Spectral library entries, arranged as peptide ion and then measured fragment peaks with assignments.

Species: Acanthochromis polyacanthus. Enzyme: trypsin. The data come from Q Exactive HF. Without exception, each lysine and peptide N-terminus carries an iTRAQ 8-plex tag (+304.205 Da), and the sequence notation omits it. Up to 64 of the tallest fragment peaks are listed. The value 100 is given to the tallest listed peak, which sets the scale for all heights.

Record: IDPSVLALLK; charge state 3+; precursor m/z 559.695
101.071   8; 102.055   8
104.053   8; 110.072   6
111.081   14; 112.087   5
122.010   6; 129.102   5
130.066   6; 133.086   7
136.076   30; 139.086   33
141.092   7; 141.102   23
143.100   45; 145.098   7
145.111   32; 147.108   28
149.116   22; 153.108   8
157.097   17; 159.104   8
160.088   34; 161.110   22
162.094   25; 163.098   36
163.111   5; 165.118   22
166.102   36; 167.083   5
175.119   30; 185.129   5
201.183   100; 203.183   23
205.190   41; 219.194   70
221.194   15; 223.200   25
257.094   7; 305.210   42 = whole tag
322.238   6; 323.219   5
374.230   7; 376.245   20
404.279   23; 418.293   38 = b1
420.238   8; 433.265   8
451.315   95 = y1; 533.320   45 = b2
564.399   23 = y2; 664.422   6
677.478   7 = y3; 699.397   19 = b4-H2O
700.391   6; 717.402   19 = b4
813.406   24; 815.483   6
816.470   45 = b5; 871.488   5
907.519   14; 973.514   6
977.525   5; 1000.588   5 = b7
ID confidence: 99%

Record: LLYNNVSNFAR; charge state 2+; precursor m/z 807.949
110.072   7; 112.087   7 = R-NH3 immonium
136.076   10 = Y immonium; 139.087   19
141.091   10; 141.104   20
143.100   43; 145.110   34
147.108   32; 149.116   21
157.097   9; 158.093   10 = y1-NH3
159.104   7; 160.088   9
161.110   20; 162.095   6
163.098   10; 163.111   6
165.117   10; 166.102   6
175.119   52 = y1; 201.183   86
203.184   14; 205.190   27
219.194   51; 221.194   10
223.201   17; 229.131   5 = y2-NH3
246.157   5 = y2; 305.210   35 = whole tag
374.232   9; 390.299   19 = a1
404.279   14; 417.296   6
418.240   12; 418.295   100 = b1
451.315   26; 490.240   5 = y4-NH3
503.385   7 = a2; 531.379   29 = b2
594.299   9 = y5; 632.390   6
693.371   6 = y6; 694.443   7 = b3
790.476   9 = b4-H2O; 921.456   17 = y8
922.478   10; 985.636   6
1021.595   5 = b6; 1073.536   6
1084.516   41 = y9; 1180.580   5 = y10-NH3
1197.601   55 = y10; 1207.587   6
1293.636   6; 1309.573   8
1310.685   69; 1396.721   10
1397.700   7; 1466.773   5
1468.776   5; 1470.768   10
1472.771   6; 1474.781   6
ID confidence: 99%

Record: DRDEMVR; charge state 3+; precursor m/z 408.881
100.112   4; 101.088   4
102.055   4 = E immonium; 104.053   9 = M immonium
110.072   70; 112.087   15 = R-NH3 immonium
112.095   2; 130.068   4
136.076   12; 139.087   13
141.093   10; 141.103   10
143.100   22; 145.098   4
145.110   17; 147.108   18
149.116   8; 153.109   16
157.097   13; 157.109   3 = y1-H2O
158.080   9; 158.093   20 = y1-NH3
159.104   23; 160.088   89
160.110   2; 161.110   23
162.094   26; 163.098   100
163.111   11; 165.117   15
166.102   27; 175.119   85 = y1
188.150   3; 194.126   4
201.183   61; 203.184   13
205.190   21; 214.256   4
219.194   38; 221.195   5
223.200   8; 272.171   15
274.187   9 = y2; 305.210   12 = whole tag
322.236   4; 323.219   19
388.248   3; 405.228   11 = y3
420.236   16 = b1; 451.317   10
489.276   3; 534.268   10 = y4
649.289   4 = y5; 921.580   4
ID confidence: 99%

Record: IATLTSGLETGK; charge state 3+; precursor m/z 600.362
102.055   28 = E immonium; 136.076   15
139.087   17; 141.092   6
141.102   19; 143.099   31
143.119   9; 145.099   15
145.109   23; 147.108   34
149.117   8; 159.091   6
159.104   7; 161.111   19
165.118   4; 171.076   7
175.120   15; 187.144   5
188.109   6; 201.183   94
203.183   15; 205.190   20
212.717   9; 213.087   8
215.139   6; 219.193   79
221.194   9; 223.200   19
228.095   6; 243.133   8
257.093   25; 259.093   51
261.100   16; 305.210   35 = whole tag
322.240   5; 390.294   4 = a1
418.294   34 = b1; 451.316   100 = y1
489.331   18 = b2; 505.325   5
508.338   50 = y2; 562.349   16
564.399   24; 572.368   15 = b3-H2O
576.359   7; 590.374   30 = b3
609.389   40 = y3; 635.443   5
703.467   12 = b4; 720.415   9 = y4-H2O
738.430   17 = y4; 804.504   8 = b5
894.519   8; 905.479   6
930.549   18 = b7-H2O; 948.557   19 = b7
950.553   6
ID confidence: 99%